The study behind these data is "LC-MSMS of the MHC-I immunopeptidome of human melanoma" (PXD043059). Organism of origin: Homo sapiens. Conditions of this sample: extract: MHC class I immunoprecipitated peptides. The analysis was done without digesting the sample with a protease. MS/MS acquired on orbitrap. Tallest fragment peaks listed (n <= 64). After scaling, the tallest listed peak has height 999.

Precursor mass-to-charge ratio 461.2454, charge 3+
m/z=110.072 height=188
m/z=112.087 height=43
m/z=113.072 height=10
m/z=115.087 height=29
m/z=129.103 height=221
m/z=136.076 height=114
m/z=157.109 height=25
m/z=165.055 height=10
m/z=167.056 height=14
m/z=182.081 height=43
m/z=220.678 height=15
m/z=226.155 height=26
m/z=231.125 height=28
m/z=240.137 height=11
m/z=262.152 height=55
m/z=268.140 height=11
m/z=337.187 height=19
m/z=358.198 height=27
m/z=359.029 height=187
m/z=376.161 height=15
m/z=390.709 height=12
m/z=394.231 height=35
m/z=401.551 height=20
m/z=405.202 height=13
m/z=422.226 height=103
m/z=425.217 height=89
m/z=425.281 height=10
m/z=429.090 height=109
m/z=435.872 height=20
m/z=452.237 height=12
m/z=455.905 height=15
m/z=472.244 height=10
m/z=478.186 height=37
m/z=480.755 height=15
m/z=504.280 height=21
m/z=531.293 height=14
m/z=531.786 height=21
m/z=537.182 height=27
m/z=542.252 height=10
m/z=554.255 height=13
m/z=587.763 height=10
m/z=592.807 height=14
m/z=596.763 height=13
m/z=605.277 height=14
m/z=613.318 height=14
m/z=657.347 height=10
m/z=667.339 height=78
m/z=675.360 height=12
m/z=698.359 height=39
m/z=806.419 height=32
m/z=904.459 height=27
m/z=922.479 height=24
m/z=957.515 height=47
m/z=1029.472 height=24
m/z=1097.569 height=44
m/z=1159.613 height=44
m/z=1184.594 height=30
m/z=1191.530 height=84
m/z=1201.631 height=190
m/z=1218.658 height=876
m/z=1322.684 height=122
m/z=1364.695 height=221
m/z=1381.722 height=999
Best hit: RQHHRLESRY
Estimated probability: 99%
Elemental formula: C58H92N24O16; Calculated monoisotopic mass: 1380.7123 Da; Precursor error: +1.5 ppm; Intensity explained: 42%; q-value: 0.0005; Observed mass: 1380.714 Da
Fragment ions:
110.07: H immonium
112.09: R-NH3 immonium
136.08: Y immonium
182.08: y1
268.14: b2-NH3
358.20: b5^2
394.23: a3
405.20: b3-NH3
422.23: b3
425.22: y3
472.24: y7-NH3^2
480.76: y7^2
542.25: b4-NH3
554.26: y4
613.32: y9^2
667.34: y5
698.36: b5-NH3
806.42: y6-NH3
957.52: b7
1097.57: y8
1381.72: precursor